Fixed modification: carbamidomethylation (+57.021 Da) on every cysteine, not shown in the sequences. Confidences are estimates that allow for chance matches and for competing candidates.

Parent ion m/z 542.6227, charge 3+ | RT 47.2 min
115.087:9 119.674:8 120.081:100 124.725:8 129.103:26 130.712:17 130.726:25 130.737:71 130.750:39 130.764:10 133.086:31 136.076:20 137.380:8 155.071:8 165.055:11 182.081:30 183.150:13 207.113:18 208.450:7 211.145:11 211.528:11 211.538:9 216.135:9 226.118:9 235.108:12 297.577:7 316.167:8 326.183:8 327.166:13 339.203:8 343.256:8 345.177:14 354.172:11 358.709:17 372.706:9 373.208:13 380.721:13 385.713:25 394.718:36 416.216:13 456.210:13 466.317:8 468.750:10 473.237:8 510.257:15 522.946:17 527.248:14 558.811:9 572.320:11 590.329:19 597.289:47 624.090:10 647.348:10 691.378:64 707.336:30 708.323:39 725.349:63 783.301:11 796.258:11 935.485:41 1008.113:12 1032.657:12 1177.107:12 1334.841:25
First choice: FSNKITPIQSKEAY
Estimated probability: 0.99
Formula: C74H116N18O23
Theoretical neutral mass: 1624.8461 Da
Bonds covered: 8 of 13
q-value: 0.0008
Protein: Adenylate kinase 4, mitochondrial (AK4, P27144)
Organism: Homo sapiens
Order not fixed by the main ion series: F1-S2, N3-I5, K11-A13
Identified fragments: 120.081 imm F; 136.076 imm Y; 182.081 y1; 183.150 internal-PI-CO; 207.113 a2; 211.145 internal-PI; 216.135 internal-SK; 235.108 b2; 327.166 internal-SKE-H2O; 339.203 internal-PIQ; 345.177 internal-SKE; 354.172 y6-H2O²⁺; 385.713 b7-H2O²⁺; 394.718 b7²⁺; 416.216 internal-SKEA; 473.237 internal-QSKE; 510.257 y4; 558.811 b10²⁺; 572.320 b5-H2O; 590.329 b5; 597.289 y5; 691.378 b6; 707.336 y6-H2O; 708.323 y6-NH3; 725.349 y6; 935.485 y8

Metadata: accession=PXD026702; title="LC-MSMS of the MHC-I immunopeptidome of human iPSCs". The analysed material came from Homo sapiens. Cell pellets lysed in detergent buffer, MHC-I complexes immunoprecipitated with W6/32 beads, acid-eluted, peptides desalted on C18 stage tips; nanoLC C18 (56 or 106 min gradient) on Q Exactive HF, positive mode, top-20 DDA. Take into account that no protease digestion was applied to these peptides. Acquisition instrument: Q Exactive HF.